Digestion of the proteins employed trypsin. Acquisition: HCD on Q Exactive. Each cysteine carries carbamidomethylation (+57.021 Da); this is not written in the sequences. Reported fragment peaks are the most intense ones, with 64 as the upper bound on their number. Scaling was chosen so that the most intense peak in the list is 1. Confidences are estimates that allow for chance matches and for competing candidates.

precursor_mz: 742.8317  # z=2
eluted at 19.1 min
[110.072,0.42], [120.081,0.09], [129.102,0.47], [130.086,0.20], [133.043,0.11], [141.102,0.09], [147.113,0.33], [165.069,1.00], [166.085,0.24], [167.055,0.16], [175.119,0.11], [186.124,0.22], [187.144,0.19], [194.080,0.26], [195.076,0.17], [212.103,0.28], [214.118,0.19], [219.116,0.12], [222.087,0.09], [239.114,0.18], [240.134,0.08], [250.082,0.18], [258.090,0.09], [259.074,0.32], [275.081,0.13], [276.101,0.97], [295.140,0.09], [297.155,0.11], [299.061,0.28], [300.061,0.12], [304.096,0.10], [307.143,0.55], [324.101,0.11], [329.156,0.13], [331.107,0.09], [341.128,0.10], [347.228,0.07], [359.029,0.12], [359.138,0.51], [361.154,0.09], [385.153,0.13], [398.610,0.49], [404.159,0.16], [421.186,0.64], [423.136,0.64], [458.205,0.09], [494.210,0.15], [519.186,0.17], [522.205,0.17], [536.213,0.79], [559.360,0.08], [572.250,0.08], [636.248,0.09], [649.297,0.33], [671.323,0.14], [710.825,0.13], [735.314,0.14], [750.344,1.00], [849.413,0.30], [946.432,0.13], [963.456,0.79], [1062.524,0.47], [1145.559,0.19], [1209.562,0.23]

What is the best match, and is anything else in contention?
1. M[Oxidation]QM[Oxidation]VNVTIDNCK	near certain, 99%

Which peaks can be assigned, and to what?
| m/z | ion |
|---|---|
| 750.344 | y6 |
| 276.101 | b2 |
| 536.213 | y4 |
| 963.456 | y8 |
| 423.136 | b3 |
| 421.186 | y3 |
| 307.143 | y2 |
| 359.138 | b3-CH4SO |
| 1062.524 | y9 |
| 129.102 | y1-H2O |
| 649.297 | y5 |
| 147.113 | y1 |
| 259.074 | b2-NH3 |
| 849.413 | y7 |
| 212.103 | b2-CH4SO |
| 1209.562 | y10 |
| 186.124 | int. VN-CO |
| 130.086 | y1-NH3 |
| 214.118 | int. VN |
| 1145.559 | y10-CH4SO |
| 522.205 | b4 |
| 519.186 | y4-NH3 |
| 404.159 | y3-NH3 |
| 494.210 | a4 |
| 735.314 | b6 |
| 275.081 | int. NC |
| 946.432 | y8-NH3 |
| 133.043 | imm C(cam) |
| 458.205 | b4-CH4SO |
| 258.090 | b2-H2O |
| 361.154 | int. M[Oxidation]VN |
| 636.248 | b5 |
| 572.250 | b5-CH4SO |

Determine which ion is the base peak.
The signal at m/z 750.344 corresponds to y6, namely the last 6 residues (TIDNCK), charge 1+.